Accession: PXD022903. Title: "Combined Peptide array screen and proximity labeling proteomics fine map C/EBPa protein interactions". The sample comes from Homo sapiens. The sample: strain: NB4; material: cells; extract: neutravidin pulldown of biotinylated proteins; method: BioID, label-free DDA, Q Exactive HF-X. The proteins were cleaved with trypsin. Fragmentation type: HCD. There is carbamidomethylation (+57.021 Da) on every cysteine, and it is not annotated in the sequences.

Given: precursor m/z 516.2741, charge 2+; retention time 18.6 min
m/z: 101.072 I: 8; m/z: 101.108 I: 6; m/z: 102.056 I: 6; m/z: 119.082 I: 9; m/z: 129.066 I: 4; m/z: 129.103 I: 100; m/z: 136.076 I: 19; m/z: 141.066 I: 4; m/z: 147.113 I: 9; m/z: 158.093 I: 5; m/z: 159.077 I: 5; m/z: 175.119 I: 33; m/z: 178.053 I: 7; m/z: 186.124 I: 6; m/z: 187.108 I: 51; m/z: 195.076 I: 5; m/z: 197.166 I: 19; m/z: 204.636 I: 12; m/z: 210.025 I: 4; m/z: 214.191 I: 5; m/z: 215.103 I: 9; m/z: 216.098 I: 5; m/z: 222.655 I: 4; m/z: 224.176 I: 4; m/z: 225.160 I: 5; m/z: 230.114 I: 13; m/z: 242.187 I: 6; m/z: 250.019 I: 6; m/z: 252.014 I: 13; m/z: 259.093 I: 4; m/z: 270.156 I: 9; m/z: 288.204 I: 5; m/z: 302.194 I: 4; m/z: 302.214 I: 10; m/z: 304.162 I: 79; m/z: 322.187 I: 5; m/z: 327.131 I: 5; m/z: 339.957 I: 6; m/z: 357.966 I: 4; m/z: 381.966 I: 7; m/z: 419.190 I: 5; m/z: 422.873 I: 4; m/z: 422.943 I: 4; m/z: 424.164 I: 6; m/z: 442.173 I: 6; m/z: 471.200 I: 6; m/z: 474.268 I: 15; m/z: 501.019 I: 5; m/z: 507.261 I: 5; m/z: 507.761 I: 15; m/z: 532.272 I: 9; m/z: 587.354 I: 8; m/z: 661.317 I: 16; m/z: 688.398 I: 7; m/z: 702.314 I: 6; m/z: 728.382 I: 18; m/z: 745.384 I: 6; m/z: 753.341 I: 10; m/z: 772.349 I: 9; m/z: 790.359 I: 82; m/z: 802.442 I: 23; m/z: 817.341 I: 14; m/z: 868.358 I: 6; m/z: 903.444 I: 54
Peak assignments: 175.12 -> y1 +R; 304.16 -> y2 +E; 419.19 -> y3 +D; 532.27 -> y4 +L; 661.32 -> y5 +E; 790.36 -> y6 +E; 903.44 -> y7 +I; 242.19 -> b2 +KI; 728.38 -> b6; 158.09 -> y1-NH3; 772.35 -> y6-H2O; 224.18 -> b2-H2O; 225.16 -> b2-NH3; 101.11 -> a1; 214.19 -> a2; 507.76 -> prec-NH3²⁺; 259.09 -> int EE; 102.06 -> Imm-E
Leading candidate: KIEELDER, confident
Modified residues: none | Molecular formula: C43H74N12O17 | Theoretical neutral mass: 1030.5295 Da | Error: +4.0 ppm | Matched intensity: 42% | Bonds covered: 7 of 7 | Protein match: Protein NPAT (NPAT, Q14207) | Protein's organism: Homo sapiens | Order taken from the database: none